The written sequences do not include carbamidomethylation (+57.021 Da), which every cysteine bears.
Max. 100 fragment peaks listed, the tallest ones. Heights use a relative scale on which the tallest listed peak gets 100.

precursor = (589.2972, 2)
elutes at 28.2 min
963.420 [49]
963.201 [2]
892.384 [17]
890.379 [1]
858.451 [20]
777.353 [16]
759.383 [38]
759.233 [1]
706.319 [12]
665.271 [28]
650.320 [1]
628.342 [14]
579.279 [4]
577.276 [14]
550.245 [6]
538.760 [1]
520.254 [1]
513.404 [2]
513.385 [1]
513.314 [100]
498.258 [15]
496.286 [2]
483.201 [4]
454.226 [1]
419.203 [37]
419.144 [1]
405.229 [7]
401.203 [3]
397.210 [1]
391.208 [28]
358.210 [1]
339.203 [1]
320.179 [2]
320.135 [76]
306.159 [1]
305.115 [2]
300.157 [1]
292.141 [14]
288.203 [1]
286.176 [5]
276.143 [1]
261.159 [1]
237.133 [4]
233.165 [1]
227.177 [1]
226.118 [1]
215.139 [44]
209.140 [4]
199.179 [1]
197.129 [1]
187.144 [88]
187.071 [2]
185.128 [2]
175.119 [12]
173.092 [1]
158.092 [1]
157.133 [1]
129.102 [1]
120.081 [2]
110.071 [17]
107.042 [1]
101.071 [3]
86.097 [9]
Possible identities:
1) [-17.0265]-QAHVMDPQLR (prob. 0.90)
Mods: cyclisation to pyroglutamate on the N-terminus
Chemical formula: C50H80N16O15S
Precursor mass error: +7.5 ppm
Source protein: Fatty acid synthase (PSYICH_LOCUS15116, A0A9P0DBQ1)
Position in protein: 87-96
Taxon: Psylliodes chrysocephalus
Order taken from the database: Q1-A2, P7-Q8
Peaks accounted for:
imm(L/I)	86.097
imm(Q)	101.071
imm(H)	110.071
y1-NH3	158.092
y1	175.119
int HV-CO	209.140
int PQ	226.118
int HV	237.133
y2	288.203
a3	292.141
y5-NH3^2	306.159
b3	320.135
int PQL	339.203
a4	391.208
b4	419.203
int HVMD	483.201
y4-NH3	496.286
y8^2	498.258
y4	513.314
b5	550.245
y5	628.342
b6	665.271
y6	759.383
y7	858.451
b8	890.379

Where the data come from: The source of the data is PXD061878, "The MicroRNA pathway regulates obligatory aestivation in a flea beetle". Material from Psylliodes chrysocephalus was analysed. Sample conditions: material: whole body, adult females (pool of 4). The digestion used trypsin. The peptide ions were fragmented by HCD; the mass spectrometer was Q Exactive.